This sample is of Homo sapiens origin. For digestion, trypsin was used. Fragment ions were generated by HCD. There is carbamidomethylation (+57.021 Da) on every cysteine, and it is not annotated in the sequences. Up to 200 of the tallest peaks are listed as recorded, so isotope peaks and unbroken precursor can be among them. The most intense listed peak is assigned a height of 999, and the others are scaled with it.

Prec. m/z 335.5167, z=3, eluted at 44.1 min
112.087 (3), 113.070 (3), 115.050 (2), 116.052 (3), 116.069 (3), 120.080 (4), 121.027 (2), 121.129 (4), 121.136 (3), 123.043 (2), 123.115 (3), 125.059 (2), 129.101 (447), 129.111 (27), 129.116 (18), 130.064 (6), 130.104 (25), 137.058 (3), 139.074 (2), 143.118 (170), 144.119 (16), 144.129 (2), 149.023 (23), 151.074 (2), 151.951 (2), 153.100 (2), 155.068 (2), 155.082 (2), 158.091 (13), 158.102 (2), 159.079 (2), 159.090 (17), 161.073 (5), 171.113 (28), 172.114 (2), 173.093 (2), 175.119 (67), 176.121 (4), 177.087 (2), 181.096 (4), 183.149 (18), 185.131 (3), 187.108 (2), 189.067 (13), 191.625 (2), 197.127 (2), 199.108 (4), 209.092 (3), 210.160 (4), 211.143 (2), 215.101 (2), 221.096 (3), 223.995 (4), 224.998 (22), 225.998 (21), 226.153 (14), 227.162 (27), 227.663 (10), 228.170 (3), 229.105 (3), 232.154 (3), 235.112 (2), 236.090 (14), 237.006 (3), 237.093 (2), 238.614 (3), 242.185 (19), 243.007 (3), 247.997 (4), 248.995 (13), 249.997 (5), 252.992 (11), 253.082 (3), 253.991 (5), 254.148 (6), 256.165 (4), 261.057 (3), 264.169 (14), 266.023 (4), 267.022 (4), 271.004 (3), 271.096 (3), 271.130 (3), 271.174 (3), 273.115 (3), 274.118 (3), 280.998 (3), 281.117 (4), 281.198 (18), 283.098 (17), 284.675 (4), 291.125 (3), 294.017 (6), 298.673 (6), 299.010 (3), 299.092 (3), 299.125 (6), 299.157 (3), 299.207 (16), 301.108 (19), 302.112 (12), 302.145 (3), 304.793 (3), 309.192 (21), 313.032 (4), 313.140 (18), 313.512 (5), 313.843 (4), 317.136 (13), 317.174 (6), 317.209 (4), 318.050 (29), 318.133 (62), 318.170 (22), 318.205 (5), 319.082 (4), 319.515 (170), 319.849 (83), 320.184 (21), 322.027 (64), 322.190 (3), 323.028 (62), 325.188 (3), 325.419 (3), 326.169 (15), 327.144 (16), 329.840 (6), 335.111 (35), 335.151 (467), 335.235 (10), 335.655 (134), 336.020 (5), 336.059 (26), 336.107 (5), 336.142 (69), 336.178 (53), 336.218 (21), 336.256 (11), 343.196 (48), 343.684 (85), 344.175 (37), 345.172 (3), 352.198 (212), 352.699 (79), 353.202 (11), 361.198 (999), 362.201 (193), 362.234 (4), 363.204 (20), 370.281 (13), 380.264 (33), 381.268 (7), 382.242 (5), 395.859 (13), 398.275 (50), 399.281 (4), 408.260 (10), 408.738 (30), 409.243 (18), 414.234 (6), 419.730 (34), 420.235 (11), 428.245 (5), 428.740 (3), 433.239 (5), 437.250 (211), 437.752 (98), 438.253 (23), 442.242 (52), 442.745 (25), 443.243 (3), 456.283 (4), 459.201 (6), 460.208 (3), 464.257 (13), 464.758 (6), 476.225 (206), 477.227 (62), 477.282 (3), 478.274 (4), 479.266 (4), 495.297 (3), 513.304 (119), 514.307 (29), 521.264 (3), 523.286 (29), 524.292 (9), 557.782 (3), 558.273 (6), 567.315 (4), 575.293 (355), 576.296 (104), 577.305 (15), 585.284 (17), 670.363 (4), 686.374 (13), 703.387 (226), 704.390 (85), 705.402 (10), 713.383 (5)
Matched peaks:
mz,ion
175.119,y1
361.198,y2
476.225,y3
238.614,y3^2
575.293,y4
703.387,y5
352.198,y5^2
408.738,y6^2
437.250,y7^2
189.067,b2
158.091,y1-NH3
344.175,y2-NH3
459.201,y3-NH3
343.196,y5-H2O^2
343.684,y5-NH3^2
428.245,y7-H2O^2
428.740,y7-NH3^2
161.073,a2
329.840,precursor-NH3^3
143.118,internal GL-CO
171.113,internal GL
187.108,internal VD-CO
215.101,internal VD
228.170,internal KV
242.185,internal LK
274.118,internal DW-CO
299.207,internal GLK
302.112,internal DW
398.275,internal GLKV
456.283,internal LKVD
112.087,imm R-NH3
159.090,imm W
144.119,internal GL-CO isotope
172.114,internal GL isotope
176.121,y1 isotope
352.699,y5^2 isotope
353.202,y5^2 2nd isotope
362.201,y2 isotope
363.204,y2 2nd isotope
399.281,internal GLKV isotope
409.243,y6^2 isotope
437.752,y7^2 isotope
438.253,y7^2 2nd isotope
460.208,y3-NH3 isotope
477.227,y3 isotope
576.296,y4 isotope
577.305,y4 2nd isotope
704.390,y5 isotope
Best hit: MGLKVDWR
Confidence in the match: 99%
Elemental formula: C45H73N13O11S | Precursor error: +0.9 ppm | Cleavages seen: 7 of 7 | Protein: Leucine--tRNA ligase, cytoplasmic (LARS1, Q9P2J5) | Location: 195-202 | Stretches of unproven order: none